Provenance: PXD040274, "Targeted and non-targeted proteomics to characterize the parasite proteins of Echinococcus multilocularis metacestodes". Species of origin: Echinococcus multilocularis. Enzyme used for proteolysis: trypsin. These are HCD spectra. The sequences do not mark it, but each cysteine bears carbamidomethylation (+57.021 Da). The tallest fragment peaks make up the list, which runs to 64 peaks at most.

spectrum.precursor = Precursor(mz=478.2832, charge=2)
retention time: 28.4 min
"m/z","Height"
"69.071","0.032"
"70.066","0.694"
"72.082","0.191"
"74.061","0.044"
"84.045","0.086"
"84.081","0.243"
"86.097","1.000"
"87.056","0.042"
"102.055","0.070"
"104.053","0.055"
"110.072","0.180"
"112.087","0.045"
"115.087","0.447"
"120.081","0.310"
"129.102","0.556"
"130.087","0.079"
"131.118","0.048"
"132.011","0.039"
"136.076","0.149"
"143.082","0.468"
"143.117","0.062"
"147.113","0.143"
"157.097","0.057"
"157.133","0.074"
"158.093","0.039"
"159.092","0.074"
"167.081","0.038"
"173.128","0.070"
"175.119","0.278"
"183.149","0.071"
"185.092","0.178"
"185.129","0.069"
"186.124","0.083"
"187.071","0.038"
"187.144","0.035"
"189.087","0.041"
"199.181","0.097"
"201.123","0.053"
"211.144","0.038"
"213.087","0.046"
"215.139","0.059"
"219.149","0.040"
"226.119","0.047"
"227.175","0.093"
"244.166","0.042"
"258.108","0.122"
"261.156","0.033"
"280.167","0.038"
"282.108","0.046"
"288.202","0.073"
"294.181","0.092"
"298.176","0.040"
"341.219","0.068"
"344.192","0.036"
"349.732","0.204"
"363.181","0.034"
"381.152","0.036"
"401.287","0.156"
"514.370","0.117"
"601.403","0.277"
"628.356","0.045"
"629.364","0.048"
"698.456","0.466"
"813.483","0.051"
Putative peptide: AADPSILLR 0.99
PTMs: none
Molecular formula: C42H74N12O13
Monoisotopic mass: 954.5498 Da
Mass error: +2.1 ppm
Observed mass: 954.552 Da
Residues whose order the peaks leave open: none
Peaks accounted for:
  70.066 Imm-P
  86.097 Imm-L/I
  112.087 Imm-R-NH3
  115.087 a2+
  143.082 b2+
  157.097 PS-CO internal
  158.093 y1-NH3+
  167.081 PS-H2O internal
  173.128 SI-CO internal
  175.119 y1+
  185.092 PS internal
  187.071 AD internal
  199.181 IL-CO internal
  201.123 SI internal
  213.087 DP internal
  227.175 IL internal
  258.108 b3+
  280.167 PSI-H2O internal
  288.202 y2+
  298.176 PSI internal
  341.219 y6-NH3++
  349.732 y6++
  401.287 y3+
  514.370 y4+
  601.403 y5+
  698.456 y6+
  813.483 y7+